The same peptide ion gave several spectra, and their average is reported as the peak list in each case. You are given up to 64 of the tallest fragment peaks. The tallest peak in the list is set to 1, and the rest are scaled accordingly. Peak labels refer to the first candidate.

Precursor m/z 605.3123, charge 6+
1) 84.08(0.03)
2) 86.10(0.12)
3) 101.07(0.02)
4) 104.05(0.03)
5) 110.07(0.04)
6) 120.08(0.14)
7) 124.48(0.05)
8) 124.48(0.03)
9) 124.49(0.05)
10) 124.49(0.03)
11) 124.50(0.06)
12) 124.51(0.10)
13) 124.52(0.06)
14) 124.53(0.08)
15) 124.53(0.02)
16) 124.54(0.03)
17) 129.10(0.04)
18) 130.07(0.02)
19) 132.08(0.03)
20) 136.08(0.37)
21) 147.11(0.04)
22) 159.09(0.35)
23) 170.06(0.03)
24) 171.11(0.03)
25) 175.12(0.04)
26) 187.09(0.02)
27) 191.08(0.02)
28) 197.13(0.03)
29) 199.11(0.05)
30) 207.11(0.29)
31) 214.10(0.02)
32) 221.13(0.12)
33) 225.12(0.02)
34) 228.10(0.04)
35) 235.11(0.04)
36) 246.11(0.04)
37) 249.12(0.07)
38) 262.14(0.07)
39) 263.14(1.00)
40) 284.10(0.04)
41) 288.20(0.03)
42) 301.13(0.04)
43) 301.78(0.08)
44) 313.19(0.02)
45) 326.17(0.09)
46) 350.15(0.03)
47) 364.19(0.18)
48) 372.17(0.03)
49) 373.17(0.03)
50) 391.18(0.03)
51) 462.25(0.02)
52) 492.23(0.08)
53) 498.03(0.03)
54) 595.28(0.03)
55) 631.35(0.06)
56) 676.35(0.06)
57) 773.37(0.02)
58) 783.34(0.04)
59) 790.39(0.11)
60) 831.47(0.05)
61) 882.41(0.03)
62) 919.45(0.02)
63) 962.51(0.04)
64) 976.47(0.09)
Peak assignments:
147.11: y1 +K
262.14: y2 +D
391.18: y3 +E
492.23: y4 +T
676.35: y6 +AL
790.39: y7 +N
976.47: y8 +W
129.10: y1-H2O
373.17: y3-H2O
187.09: y3-H2O²⁺
773.37: y7-NH3
372.17: internal-WNA
462.25: internal-ARAY
84.08: K-NH3 immonium
86.10: L/I immonium
120.08: F immonium
136.08: Y immonium
159.09: W immonium
Candidates: {"IDGPAAFIETNIVGTYTLLEAARAYWNALTEDK": "60%"}

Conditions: Species: Escherichia coli. Fragmentation used: HCD.